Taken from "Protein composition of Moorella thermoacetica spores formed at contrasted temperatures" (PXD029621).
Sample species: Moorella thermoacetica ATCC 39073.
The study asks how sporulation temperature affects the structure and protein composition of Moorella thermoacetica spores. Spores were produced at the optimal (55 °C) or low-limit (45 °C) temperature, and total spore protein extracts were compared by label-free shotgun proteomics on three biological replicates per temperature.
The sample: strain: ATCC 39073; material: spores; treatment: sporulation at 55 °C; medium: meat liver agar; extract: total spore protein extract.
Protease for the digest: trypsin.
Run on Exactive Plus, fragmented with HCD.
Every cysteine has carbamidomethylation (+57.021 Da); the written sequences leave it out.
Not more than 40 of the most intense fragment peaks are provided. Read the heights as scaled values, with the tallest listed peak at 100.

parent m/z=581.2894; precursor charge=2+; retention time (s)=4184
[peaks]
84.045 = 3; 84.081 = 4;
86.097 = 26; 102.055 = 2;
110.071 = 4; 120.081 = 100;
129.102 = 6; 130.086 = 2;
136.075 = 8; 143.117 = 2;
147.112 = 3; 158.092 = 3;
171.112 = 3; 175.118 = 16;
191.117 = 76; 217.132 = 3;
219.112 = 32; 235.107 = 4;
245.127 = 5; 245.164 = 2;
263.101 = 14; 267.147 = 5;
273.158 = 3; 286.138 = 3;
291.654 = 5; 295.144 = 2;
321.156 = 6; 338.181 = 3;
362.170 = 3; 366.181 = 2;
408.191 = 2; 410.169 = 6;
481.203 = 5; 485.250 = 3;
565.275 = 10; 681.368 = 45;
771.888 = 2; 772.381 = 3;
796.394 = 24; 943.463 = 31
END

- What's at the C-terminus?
  R, arginine.

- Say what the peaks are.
  y1 at 175.118; y2 at 338.181; y3 at 485.250; y4(2+) at 291.654; y5 at 681.368; y6 at 796.394; y7 at 943.463; b2 at 219.112; b3 at 366.181; b4 at 481.203; y1-17 at 158.092; y2-17 at 321.156; y4-17 at 565.275; a2 at 191.117; int. PF-28 at 217.132; int. FD-28 at 235.107; int. PF at 245.127; int. FD at 263.101; int. FF-28 at 267.147; int. FF at 295.144; int. FDV at 362.170; int. PFY at 408.191; int. FFD at 410.169; immonium F at 120.081; immonium Y at 136.075

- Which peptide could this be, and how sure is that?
  AFFDVPFYR (confidence 0.99)

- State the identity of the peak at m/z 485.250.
  m/z: 485.250 | Ion: y3 | Description: the last 3 residues (FYR), charge 1+

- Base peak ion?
  The ion immonium F gives the peak at m/z 120.081; it corresponds to the immonium ion of phenylalanine.

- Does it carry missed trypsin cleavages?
  Missed cleavages: none.